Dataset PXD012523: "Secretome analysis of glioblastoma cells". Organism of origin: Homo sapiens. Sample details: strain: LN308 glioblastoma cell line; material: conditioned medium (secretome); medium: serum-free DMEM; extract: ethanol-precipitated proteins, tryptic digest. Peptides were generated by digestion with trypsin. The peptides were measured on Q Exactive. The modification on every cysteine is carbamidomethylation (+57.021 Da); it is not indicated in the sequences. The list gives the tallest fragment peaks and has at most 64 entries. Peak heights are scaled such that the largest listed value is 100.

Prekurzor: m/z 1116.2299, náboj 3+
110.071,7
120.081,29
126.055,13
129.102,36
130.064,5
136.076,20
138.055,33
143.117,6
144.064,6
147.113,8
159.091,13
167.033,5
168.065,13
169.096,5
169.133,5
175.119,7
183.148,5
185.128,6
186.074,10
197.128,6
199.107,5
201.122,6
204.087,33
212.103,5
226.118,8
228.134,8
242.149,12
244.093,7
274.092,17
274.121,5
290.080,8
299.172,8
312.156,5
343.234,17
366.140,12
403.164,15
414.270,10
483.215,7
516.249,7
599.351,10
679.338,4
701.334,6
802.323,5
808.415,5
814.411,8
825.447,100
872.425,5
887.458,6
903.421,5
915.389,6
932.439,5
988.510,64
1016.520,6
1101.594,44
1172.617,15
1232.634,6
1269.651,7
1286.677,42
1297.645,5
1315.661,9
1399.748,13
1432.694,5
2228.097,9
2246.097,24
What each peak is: 147.113 y1, 343.234 y3, 414.270 y4, 599.351 y6, 825.447 y8, 988.510 y9, 1101.594 y10, 1286.677 y12, 1399.748 y13, 244.093 b2, 1432.694 b12, 2246.097 b19, 129.102 y1-H2O, 808.415 y8-NH3, 1269.651 y12-NH3, 802.323 b6-NH3, 2228.097 b19-H2O, 169.096 AP internal, 169.133 PV-CO internal, 185.128 AL internal, 197.128 PV internal, 201.122 TV internal, 228.134 IN internal, 274.121 LC internal, 290.080 CE internal, 299.172 INA internal, 403.164 LCE internal, 516.249 LCEL internal, 120.081 immonium F, 136.076 immonium Y, 159.091 immonium W
Peptide: ENFQNWLKDGTVLCELINALYPEGQAPVK (0.90)
Backbone bonds with an ion: 11 of 28
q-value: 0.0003
Protein match: Transgelin-2 (TAGLN2, P37802)
Measured neutral mass: 3345.668 Da